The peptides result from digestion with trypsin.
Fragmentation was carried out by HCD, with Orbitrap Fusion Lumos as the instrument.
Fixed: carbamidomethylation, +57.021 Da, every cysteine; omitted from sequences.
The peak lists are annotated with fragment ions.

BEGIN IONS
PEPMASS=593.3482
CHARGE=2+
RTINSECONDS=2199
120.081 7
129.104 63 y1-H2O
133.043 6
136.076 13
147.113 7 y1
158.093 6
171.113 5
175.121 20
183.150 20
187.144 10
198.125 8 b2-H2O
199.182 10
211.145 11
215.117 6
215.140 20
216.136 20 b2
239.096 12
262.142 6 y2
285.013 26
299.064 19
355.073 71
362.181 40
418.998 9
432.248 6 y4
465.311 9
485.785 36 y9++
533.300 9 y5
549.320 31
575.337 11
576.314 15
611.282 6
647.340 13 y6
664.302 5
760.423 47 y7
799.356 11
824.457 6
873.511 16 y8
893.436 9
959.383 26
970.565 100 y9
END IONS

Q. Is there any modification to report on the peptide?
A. No reportable modification.

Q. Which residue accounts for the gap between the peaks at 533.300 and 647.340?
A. Taking the difference yields 114.040, in agreement with asparagine (N), residue mass 114.043.

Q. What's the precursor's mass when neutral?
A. 1184.682 Da, calculated as (m/z − 1.00728) × 2.

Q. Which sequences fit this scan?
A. SKPILNTGLDK (confidence 99%)

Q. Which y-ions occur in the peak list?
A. y1, y2, y4, y5, y6, y7, y8 and y9.

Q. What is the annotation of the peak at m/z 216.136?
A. m/z 216.136 represents b2, namely the first 2 residues (SK), charge 1+.